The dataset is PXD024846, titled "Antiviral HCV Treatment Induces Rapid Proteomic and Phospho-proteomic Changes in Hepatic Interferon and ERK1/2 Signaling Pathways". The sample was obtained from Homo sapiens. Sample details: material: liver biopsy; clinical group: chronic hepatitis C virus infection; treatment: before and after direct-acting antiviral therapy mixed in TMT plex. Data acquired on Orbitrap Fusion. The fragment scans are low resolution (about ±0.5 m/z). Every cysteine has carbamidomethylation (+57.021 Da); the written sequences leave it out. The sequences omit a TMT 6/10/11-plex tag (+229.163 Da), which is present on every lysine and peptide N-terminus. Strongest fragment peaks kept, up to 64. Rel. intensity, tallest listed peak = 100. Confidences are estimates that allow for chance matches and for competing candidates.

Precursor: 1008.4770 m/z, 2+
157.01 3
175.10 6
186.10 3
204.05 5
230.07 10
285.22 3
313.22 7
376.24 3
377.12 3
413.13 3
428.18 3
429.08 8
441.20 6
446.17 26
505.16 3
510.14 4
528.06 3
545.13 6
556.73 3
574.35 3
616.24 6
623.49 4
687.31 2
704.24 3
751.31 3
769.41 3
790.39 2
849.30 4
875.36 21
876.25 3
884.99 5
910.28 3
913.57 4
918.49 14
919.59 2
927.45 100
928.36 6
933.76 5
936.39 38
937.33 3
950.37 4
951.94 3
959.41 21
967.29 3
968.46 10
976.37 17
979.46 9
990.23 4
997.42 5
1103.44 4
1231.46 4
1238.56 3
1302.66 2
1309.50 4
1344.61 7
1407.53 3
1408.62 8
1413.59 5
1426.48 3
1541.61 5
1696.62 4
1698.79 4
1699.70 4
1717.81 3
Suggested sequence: M[+15.9949]QS[+79.9663]LQLDCVAVPSSR - secure, 99%
Chemical formula: C77[13C]4H140N22[15N]O30PS2
Cleavages seen: 10 of 14
Annotated peaks: 157.01 y1-H2O, 175.10 y1, 377.12 b1, 428.18 y4-H2O, 446.17 y4, 505.16 b2, 545.13 y5, 574.35 b3-H3PO4, 616.24 y6, 687.31 b4-H3PO4, 875.36 y8, 876.25 y8 iso1, 959.41 p-H3PO4(2+), 1103.44 y10, 1231.46 y11, 1302.66 b9-H3PO4, 1344.61 y12, 1413.59 y13-H3PO4, 1541.61 y14-H3PO4